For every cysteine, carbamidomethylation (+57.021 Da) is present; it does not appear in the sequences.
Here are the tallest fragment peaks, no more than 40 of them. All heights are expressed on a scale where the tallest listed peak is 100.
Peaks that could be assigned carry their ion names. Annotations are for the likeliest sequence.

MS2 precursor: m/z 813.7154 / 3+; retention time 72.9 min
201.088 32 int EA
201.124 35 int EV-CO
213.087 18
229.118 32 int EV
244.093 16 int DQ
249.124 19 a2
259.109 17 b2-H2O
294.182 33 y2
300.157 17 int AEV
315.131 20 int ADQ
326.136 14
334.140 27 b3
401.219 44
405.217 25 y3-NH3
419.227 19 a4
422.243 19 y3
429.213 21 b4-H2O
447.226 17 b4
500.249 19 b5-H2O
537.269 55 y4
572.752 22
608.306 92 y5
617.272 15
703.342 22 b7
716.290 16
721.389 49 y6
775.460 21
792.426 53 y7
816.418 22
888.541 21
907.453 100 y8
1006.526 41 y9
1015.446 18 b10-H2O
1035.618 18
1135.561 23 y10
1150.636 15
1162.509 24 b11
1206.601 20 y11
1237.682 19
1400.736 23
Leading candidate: EFGIAGQNDTEAAEVDAIADQFK
Probability: 0.99
Alternatives: none found
PTMs: none
Error: +0.2 ppm
Share of listed intensity explained: 76%
Cleavages seen: 14 of 22
Measured neutral mass: 2438.124 Da

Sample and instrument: Digestion enzyme: trypsin. Acquired with HCD fragmentation.